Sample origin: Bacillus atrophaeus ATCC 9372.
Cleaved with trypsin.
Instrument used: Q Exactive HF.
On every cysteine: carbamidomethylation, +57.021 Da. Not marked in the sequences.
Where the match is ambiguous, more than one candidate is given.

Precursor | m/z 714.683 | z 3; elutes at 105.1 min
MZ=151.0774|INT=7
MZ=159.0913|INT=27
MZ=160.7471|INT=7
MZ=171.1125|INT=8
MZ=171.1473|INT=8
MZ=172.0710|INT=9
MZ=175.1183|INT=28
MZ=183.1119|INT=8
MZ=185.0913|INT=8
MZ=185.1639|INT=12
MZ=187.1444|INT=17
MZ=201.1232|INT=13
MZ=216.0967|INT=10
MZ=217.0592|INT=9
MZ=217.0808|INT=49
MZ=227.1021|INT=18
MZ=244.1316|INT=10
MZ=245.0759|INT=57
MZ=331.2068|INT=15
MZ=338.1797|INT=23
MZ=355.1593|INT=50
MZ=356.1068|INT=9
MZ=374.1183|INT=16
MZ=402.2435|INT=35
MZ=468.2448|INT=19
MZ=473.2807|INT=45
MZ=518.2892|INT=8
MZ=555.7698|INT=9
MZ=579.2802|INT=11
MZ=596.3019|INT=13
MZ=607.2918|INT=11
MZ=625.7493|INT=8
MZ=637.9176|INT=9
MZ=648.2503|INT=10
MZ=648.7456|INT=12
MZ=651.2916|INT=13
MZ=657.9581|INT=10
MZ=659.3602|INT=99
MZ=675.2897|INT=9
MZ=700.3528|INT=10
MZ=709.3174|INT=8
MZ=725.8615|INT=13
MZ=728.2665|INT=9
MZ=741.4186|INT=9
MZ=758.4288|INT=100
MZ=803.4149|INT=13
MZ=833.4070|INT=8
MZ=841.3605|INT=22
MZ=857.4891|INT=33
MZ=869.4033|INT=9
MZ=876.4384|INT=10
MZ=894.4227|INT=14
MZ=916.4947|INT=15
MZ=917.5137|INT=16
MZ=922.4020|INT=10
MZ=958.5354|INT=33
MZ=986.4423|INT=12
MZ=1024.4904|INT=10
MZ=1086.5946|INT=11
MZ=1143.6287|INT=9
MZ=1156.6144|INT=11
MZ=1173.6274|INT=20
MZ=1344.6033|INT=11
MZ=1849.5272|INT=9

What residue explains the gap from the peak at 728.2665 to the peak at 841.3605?
The observed gap, 113.0940, agrees with the residue mass of leucine or isoleucine (L/I), 113.0841.

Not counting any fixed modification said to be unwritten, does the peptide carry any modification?
No, none.

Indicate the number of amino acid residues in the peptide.
19 amino acid residues.

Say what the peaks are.
m/z 175.1183: y(1) +R
m/z 331.2068: y(3) +GV
m/z 402.2435: y(4) +A
m/z 473.2807: y(5) +A
m/z 659.3602: y(6) +W
m/z 758.4288: y(7) +V
m/z 857.4891: y(8) +V
m/z 958.5354: y(9) +T
m/z 1086.5946: y(10) +Q
m/z 1173.6274: y(11) +S
m/z 245.0759: b(2) +DE
m/z 374.1183: b(3) +E
m/z 728.2665: b(6) +PEQ
m/z 841.3605: b(7) +I
m/z 1156.6144: y(11)-17
m/z 876.4384: y(16)-17^2
m/z 356.1068: b(3)-18
m/z 217.0808: a(2)
m/z 183.1119: internal-TV-18
m/z 201.1232: internal-TV
m/z 216.0967: internal-QS
m/z 227.1021: internal-EP
m/z 355.1593: internal-PEQ
m/z 468.2448: internal-PEQI
m/z 596.3019: internal-PEQIQ
m/z 159.0913: W immonium

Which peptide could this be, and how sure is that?
DEEPEQIQSQTVVWAAGVR (confidence 0.90)

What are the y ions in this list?
y1, y3, y4, y5, y6, y7, y8, y9, y10 and y11.

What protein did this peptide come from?
NAD-disulfide oxidoreductase (BATR1942_13880, A0ABM5M0M1), residues 249 to 267.